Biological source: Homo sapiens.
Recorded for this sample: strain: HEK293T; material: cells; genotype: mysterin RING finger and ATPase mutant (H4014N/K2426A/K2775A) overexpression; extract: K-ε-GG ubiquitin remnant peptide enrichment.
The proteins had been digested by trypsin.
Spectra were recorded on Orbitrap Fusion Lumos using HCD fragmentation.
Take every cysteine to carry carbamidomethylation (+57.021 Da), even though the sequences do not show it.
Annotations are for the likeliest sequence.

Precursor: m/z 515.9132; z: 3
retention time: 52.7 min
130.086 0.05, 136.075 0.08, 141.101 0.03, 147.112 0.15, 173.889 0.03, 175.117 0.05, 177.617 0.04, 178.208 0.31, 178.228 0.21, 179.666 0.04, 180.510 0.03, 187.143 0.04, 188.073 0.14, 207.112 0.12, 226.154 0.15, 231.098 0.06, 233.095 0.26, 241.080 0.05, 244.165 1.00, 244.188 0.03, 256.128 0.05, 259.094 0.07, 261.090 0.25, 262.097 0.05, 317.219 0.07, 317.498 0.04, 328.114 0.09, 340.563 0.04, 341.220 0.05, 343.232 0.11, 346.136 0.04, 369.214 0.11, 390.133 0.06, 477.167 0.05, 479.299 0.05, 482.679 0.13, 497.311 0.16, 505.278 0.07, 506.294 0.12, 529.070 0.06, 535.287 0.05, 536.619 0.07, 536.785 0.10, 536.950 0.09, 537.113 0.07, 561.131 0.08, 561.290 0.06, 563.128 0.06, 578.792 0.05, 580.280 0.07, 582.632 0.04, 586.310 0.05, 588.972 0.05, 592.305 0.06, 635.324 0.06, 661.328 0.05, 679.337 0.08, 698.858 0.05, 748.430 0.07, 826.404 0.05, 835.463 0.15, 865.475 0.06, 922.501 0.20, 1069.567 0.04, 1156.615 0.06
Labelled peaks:
y1+ +K: 147.112
y2+ +P: 244.165
y3+ +V: 343.232
y4+ +Y: 506.294
y5+ +K[GG]: 748.430
y6+ +S: 835.463
y7+ +S: 922.501
y8+ +F: 1069.567
y8++: 535.287
y9+ +S: 1156.615
y9++: 578.792
b2+ +ME: 261.090
b3+ +E: 390.133
b4+ +S: 477.167
y1-NH3+: 130.086
y2-H2O+: 226.154
a2+: 233.095
int(EE-CO): 231.098
int(EE-H2O): 241.080
int(EE): 259.094
int(K[GG]YV): 505.278
int(SK[GG]YV): 592.305
imm Y: 136.075
Hits: {"MEESFSSK[GG]YVPK": 0.99}
PTMs: a diglycine remnant of ubiquitin on K8
Calculated mass: 1544.7181 Da
Share of listed intensity explained: 51%
Bonds covered: 10 of 11
From protein: Lamina-associated polypeptide 2, isoforms beta/gamma (TMPO, P42167)
Position in protein: 382-393